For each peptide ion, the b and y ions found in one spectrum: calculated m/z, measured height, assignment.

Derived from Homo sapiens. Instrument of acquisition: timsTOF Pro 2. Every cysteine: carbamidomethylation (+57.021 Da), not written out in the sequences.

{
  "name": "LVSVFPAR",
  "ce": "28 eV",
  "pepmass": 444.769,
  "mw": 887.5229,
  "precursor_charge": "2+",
  "mz_values": [246.156, 300.192, 343.209, 490.277, 589.346, 676.378, 775.446],
  "intensity_values": [0.066, 0.069, 0.147, 0.177, 0.163, 1.000, 0.130],
  "assignment": ["y2", "b3", "y3", "y4", "y5", "y6", "y7"]
}

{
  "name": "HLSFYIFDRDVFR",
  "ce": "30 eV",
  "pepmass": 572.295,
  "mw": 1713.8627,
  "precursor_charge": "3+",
  "mz_values": [346.696, 421.256, 485.251, 534.285, 615.817, 648.314, 732.867, 789.409],
  "intensity_values": [0.505, 1.000, 0.526, 0.103, 0.320, 0.309, 0.784, 0.103],
  "assignment": ["y5++", "y3", "b4", "y8++", "y9++", "b5", "y11++", "y12++"]
}

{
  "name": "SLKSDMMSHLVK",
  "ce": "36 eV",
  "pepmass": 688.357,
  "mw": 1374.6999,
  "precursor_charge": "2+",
  "mz_values": [329.218, 359.265, 416.250, 496.324, 531.277, 583.356, 662.318, 714.397, 793.358, 845.437, 880.390, 960.464, 1017.449, 1047.496, 1175.591],
  "intensity_values": [0.130, 0.500, 0.261, 0.304, 0.424, 0.446, 0.109, 0.239, 0.576, 0.370, 0.467, 1.000, 0.239, 0.489, 0.109],
  "assignment": ["b3", "y3", "b4", "y4", "b5", "y5", "b6", "y6", "b7", "y7", "b8", "y8", "b9", "y9", "y10"]
}

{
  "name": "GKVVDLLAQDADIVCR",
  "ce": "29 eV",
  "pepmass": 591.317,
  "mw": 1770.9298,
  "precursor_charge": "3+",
  "mz_values": [285.192, 335.150, 384.261, 398.750, 434.218, 499.287, 547.302, 612.372, 662.329, 725.456, 733.366, 796.493, 848.393, 924.551, 976.452, 1039.578, 1047.489, 1225.642],
  "intensity_values": [1.000, 0.659, 0.920, 0.591, 0.602, 0.114, 0.705, 0.932, 0.818, 0.420, 0.523, 0.295, 0.670, 0.273, 0.159, 0.125, 0.136, 0.523],
  "assignment": ["b3", "y2", "b4", "b8++", "y3", "b5", "y4", "b6", "y5", "b7", "y6", "b8", "y7", "b9", "y8", "b10", "y9", "b12"]
}

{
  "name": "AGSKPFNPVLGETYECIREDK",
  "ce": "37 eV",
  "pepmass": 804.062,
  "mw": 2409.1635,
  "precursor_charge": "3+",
  "mz_values": [344.193, 351.682, 441.246, 475.224, 534.795, 547.283, 607.280, 660.367, 700.312, 702.357, 806.388, 820.398, 898.478, 985.470, 1011.562, 1033.996, 1068.584, 1112.504, 1213.552, 1399.616, 1512.700, 1590.780],
  "intensity_values": [0.117, 0.915, 0.298, 0.873, 0.287, 0.404, 0.277, 0.309, 0.564, 0.553, 0.245, 0.117, 0.277, 0.638, 0.500, 1.000, 0.117, 0.776, 0.468, 0.351, 0.426, 0.149],
  "assignment": ["b4", "b7++", "b5", "y7++", "b11++", "y4", "y9++", "y5", "y11++", "b7", "y13++", "y6", "b9", "y16++", "b10", "y17++", "b11", "y8", "y9", "y11", "y12", "b15"]
}

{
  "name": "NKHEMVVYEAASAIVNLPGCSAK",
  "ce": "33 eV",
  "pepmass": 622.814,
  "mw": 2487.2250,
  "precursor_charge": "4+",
  "mz_values": [305.182, 419.716, 465.213, 501.247, 509.247, 522.234, 565.769, 601.287, 619.287, 636.806, 640.287, 680.322, 715.840, 732.371, 739.356, 744.380, 772.382, 838.424, 846.414, 945.482, 1001.487],
  "intensity_values": [0.188, 0.344, 0.147, 0.424, 0.049, 0.121, 0.339, 0.232, 1.000, 0.237, 0.107, 0.049, 0.402, 0.170, 0.594, 0.228, 0.089, 0.156, 0.138, 0.344, 0.281],
  "assignment": ["y3", "b7++", "y4", "b8++", "b4", "y5", "b9++", "b10++", "y6", "b11++", "b5", "b12++", "b13++", "y7", "b6", "y15++", "b14++", "b7", "y8", "y9", "b8"]
}

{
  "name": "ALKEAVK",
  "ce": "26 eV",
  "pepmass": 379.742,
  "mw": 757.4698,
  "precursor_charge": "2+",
  "mz_values": [313.223, 317.218, 442.266, 446.261, 513.303, 574.356, 612.372, 687.440],
  "intensity_values": [0.485, 0.742, 0.485, 1.000, 0.333, 0.924, 0.849, 0.621],
  "assignment": ["b3", "y3", "b4", "y4", "b5", "y5", "b6", "y6"]
}

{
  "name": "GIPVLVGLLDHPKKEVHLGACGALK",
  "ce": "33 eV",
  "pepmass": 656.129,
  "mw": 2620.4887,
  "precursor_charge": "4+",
  "mz_values": [268.166, 367.234, 388.255, 463.747, 513.282, 579.386, 641.850, 676.345, 754.424, 789.429, 822.954, 848.511, 880.467, 926.488, 937.009, 993.551, 1022.062, 1025.556, 1071.596, 1128.138, 1154.599, 1282.694, 1507.841],
  "intensity_values": [0.651, 0.349, 0.623, 1.000, 0.462, 0.349, 0.123, 0.613, 0.472, 0.226, 0.311, 0.358, 0.104, 0.434, 0.208, 0.226, 0.425, 0.189, 0.226, 0.387, 0.189, 0.094, 0.094],
  "assignment": ["b3", "b4", "y4", "y9++", "y10++", "b6", "y12++", "y7", "y14++", "y8", "y15++", "b16++", "y16++", "y9", "y17++", "y18++", "y19++", "y10", "y20++", "y21++", "y11", "y12", "y14"]
}

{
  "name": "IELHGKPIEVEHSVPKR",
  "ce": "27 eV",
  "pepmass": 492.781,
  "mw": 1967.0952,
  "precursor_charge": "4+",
  "mz_values": [243.134, 247.142, 303.214, 356.218, 362.217, 400.267, 476.272, 493.277, 499.335, 509.290, 540.793, 550.298, 586.367, 597.336, 623.346, 645.862, 678.393, 691.875, 723.426, 735.391, 775.446, 852.469, 951.537, 1080.580],
  "intensity_values": [0.444, 0.540, 0.857, 0.079, 0.754, 0.675, 0.524, 0.500, 0.310, 0.087, 0.095, 0.198, 1.000, 0.468, 0.698, 0.325, 0.190, 0.667, 0.611, 0.278, 0.413, 0.540, 0.190, 0.095],
  "assignment": ["b2", "b4++", "y2", "b3", "y6++", "y3", "y8++", "b4", "y4", "b9++", "y9++", "b5", "y5", "y10++", "b11++", "y11++", "b6", "b12++", "y6", "b13++", "b7", "y7", "y8", "y9"]
}